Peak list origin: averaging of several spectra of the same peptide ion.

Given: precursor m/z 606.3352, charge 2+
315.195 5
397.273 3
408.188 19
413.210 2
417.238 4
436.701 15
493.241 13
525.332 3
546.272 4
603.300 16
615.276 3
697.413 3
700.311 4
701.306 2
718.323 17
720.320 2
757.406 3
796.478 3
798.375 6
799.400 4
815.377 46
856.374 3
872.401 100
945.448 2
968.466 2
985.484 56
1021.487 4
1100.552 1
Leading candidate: LLLGPDGEELR, probability 99%
Modifications: none
Calculated monoisotopic mass: 1210.6558 Da
Bonds covered: 7 of 10
Residues whose order the peaks leave open: E9-R11
Marked peaks:
315.195 5 ?
397.273 3 b4
408.188 19 y7^2
413.210 2 ?
417.238 4 y3
436.701 15 y8^2
493.241 13 y9^2
525.332 3 ?
546.272 4 y4
603.300 16 y5
615.276 3 ?
697.413 3 ?
700.311 4 y6-H2O
701.306 2 y6-NH3
718.323 17 y6
720.320 2 ?
757.406 3 ?
796.478 3 ?
798.375 6 ?
799.400 4 ?
815.377 46 y7
856.374 3 ?
872.401 100 y8
945.448 2 ?
968.466 2 y9-NH3
985.484 56 y9
1021.487 4 ?
1100.552 1 ?

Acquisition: Taxonomy: Zea mays. Fragmentation was carried out by CID.